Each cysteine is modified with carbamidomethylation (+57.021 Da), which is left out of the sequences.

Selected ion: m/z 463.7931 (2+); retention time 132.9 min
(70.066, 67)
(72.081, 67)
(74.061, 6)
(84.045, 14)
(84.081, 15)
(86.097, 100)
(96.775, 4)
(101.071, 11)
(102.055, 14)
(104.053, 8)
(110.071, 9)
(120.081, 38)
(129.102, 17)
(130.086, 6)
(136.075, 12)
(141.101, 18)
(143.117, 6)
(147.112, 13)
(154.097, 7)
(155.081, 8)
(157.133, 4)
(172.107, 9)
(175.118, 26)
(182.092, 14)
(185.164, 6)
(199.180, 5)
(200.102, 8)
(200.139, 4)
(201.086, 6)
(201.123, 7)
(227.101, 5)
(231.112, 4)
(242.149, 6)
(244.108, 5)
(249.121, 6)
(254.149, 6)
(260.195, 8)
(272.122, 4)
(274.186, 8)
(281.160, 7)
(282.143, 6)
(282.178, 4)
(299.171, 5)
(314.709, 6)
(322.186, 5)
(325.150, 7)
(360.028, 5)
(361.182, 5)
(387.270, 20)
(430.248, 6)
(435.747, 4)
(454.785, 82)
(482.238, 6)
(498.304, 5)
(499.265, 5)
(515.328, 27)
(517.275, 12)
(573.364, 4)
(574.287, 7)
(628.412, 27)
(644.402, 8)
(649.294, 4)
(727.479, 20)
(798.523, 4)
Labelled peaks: 72.081: immonium V; 84.045: immonium Q-17; 86.097: immonium L/I; 101.071: a1; 172.107: a2; 175.118: y1; 182.092: b2-18; 200.102: b2; 242.149: internal LQ; 274.186: y2; 281.160: b3-18; 282.143: b3-17; 299.171: b3; 314.709: y5^2; 387.270: y3; 454.785: prec-18^2; 498.304: y4-17; 515.328: y4; 628.412: y5; 727.479: y6; 798.523: y7
Call: QAVLQLVR
Conf.: 0.99
Modified residues: none; Theoretical neutral mass: 925.5709 Da; Precursor mass error: +0.8 ppm; Bonds covered: 7 of 7; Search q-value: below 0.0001; Observed mass: 925.572 Da

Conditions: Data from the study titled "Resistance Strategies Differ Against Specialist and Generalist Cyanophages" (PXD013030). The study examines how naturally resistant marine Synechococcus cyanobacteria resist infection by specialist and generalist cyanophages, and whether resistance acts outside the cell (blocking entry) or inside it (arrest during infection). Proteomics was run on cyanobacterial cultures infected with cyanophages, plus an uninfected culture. Protease: trypsin. Peptides were fragmented with HCD and the spectra were recorded on Q Exactive.